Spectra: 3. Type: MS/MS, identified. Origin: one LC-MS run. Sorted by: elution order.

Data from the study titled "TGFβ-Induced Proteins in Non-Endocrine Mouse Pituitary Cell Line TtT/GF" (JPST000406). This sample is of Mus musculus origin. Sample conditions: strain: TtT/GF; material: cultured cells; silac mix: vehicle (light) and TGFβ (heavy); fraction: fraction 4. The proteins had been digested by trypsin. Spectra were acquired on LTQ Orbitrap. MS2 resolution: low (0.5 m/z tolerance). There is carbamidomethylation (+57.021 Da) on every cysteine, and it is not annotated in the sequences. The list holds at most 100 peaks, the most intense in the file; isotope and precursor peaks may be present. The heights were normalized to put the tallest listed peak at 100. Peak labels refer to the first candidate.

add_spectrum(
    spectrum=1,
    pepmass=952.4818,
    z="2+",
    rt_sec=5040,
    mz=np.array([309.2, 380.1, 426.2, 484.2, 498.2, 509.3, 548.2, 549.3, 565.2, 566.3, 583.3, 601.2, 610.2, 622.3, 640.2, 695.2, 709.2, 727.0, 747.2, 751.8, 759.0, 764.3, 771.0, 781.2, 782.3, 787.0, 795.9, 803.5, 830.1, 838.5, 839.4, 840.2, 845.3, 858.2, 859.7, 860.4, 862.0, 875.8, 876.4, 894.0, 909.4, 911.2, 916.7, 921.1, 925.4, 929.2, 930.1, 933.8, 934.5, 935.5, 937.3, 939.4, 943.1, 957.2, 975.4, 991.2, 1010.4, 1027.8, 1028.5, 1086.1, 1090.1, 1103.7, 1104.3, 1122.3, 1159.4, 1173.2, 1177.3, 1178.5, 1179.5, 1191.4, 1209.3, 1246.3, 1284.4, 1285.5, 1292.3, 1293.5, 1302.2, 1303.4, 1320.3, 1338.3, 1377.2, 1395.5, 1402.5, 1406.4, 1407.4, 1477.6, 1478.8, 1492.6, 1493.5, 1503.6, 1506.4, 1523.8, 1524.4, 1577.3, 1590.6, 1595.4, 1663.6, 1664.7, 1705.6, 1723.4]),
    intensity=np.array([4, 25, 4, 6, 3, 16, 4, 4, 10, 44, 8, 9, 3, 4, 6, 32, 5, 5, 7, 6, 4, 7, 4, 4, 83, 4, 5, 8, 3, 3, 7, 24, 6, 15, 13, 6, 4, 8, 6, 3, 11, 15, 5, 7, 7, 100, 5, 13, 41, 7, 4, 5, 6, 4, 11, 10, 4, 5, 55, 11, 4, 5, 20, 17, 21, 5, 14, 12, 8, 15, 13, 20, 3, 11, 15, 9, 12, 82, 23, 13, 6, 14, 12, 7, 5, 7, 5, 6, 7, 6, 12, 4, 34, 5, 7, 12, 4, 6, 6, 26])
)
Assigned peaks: 309.2 is y2 +QR[Label:13C(6)]; 380.1 is y3 +A; 509.3 is y4 +E; 566.3 is y5 +G; 695.2 is y6 +E; 782.3 is y7 +S; 929.2 is y8 +F; 1028.5 is y9 +V; 1159.4 is y10 +M; 1246.3 is y11 +S; 1303.4 is y12 +G; 1402.5 is y13 +V; 1503.6 is y14 +T; 1590.6 is y15 +S; 795.9 is y15++; 845.3 is y16++ +V; 601.2 is b6; 876.4 is b9 +GSM; 975.4 is b10 +V; 1122.3 is b11 +F; 1209.3 is b12 +S; 1338.3 is b13 +E; 1395.5 is b14 +G; 1524.4 is b15 +E; 1595.4 is b16 +A; 548.2 is y5-H2O; 764.3 is y7-H2O; 911.2 is y8-H2O; 1010.4 is y9-H2O; 1285.5 is y12-H2O; 484.2 is b5-H2O; 583.3 is b6-H2O; 640.2 is b7-H2O; 858.2 is b9-H2O; 1104.3 is b11-H2O; 1191.4 is b12-H2O; 1705.6 is b17-H2O; 930.1 is y8 isotope
Top candidate: TLVSTVGSMVFSEGEAQR[Label:13C(6)] (99%)
Explained intensity: 61%
Backbone bonds with an ion: 15 of 17
Measured neutral mass: 1902.949 Da
Stretches of unproven order: T1-L2, Q17-R18

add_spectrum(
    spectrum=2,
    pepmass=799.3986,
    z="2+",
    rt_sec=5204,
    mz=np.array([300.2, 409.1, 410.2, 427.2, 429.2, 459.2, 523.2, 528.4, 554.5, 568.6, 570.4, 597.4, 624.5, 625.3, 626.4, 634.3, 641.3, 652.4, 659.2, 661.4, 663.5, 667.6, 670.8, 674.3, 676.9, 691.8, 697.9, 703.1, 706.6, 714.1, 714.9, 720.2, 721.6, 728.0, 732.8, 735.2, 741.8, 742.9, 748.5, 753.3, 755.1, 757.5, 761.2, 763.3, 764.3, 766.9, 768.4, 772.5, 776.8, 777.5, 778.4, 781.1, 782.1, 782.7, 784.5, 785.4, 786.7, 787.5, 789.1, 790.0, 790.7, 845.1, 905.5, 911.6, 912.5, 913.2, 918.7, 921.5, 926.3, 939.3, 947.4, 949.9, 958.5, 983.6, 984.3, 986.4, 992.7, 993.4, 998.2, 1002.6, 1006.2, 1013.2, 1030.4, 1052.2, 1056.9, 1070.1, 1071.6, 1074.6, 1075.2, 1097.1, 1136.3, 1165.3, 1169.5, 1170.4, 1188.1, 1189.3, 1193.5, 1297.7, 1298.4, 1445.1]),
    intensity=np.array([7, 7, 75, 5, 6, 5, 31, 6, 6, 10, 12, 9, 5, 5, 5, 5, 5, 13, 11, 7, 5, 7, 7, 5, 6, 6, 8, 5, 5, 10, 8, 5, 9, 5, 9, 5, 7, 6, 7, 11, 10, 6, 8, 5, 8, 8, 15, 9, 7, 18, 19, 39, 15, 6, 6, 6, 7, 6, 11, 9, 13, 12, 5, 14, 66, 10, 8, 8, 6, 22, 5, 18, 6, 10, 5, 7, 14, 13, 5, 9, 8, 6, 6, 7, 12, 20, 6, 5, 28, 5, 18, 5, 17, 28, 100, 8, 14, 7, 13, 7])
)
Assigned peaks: 410.2 is y3 +PCK[Label:13C(6)]; 523.2 is y4 +L; 652.4 is y5 +E; 753.3 is y6 +T; 939.3 is y7 +W; 1169.5 is y9 +VM; 1298.4 is y10 +E; 429.2 is b3 +LWE; 659.2 is b5 +VM; 845.1 is b6 +W; 1075.2 is b8 +TE; 1188.1 is b9 +L; 735.2 is y6-H2O; 1170.4 is b9-H2O; 1189.3 is b9 isotope
Top candidate: LWEVMWTELPCK[Label:13C(6)] (99%)
Explained intensity: 33%
Backbone bonds with an ion: 7 of 11
Measured neutral mass: 1596.783 Da
Stretches of unproven order: L1-W2, V4-M5, P10-K12

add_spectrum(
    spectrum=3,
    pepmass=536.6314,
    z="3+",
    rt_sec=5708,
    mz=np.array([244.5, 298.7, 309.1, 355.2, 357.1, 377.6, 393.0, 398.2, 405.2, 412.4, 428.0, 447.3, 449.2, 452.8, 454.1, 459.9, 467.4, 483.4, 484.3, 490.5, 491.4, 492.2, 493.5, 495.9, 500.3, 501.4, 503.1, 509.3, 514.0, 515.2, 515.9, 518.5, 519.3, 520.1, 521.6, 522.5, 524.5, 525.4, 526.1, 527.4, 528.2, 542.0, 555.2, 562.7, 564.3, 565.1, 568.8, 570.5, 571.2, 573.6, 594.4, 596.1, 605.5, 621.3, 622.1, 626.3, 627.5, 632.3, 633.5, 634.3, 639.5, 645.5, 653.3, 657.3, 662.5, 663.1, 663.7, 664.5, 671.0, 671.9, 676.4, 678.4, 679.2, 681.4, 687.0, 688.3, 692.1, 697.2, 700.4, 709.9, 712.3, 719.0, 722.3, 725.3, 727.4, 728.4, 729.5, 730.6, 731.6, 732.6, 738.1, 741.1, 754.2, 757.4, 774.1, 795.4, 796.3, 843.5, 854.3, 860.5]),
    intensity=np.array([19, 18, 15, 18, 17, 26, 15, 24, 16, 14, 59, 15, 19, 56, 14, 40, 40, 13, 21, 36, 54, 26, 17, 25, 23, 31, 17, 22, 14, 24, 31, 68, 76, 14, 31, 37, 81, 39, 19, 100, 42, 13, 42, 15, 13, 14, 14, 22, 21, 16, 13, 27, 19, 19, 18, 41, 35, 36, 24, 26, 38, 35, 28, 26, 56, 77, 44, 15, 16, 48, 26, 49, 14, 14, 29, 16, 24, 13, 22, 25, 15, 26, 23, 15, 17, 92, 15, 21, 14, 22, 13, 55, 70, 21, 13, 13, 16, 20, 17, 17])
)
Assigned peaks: 355.2 is y3 +AMK[Label:13C(6)]; 484.3 is y4 +E; 555.2 is y5 +A; 626.3 is y6 +A; 754.2 is y7 +Q; 490.5 is y9++ +LI; 398.2 is b5; 854.3 is b9; 428.0 is b9++; 527.4 is b11++ +QA; 562.7 is b12++ +A; 663.1 is b14++ +EA; 728.4 is b15++ +M
Top candidate: VAGAVTELIQAAEAMK[Label:13C(6)] (90%)
Explained intensity: 22%
Backbone bonds with an ion: 9 of 15
Measured neutral mass: 1606.872 Da
Stretches of unproven order: V1-V5, T6-E7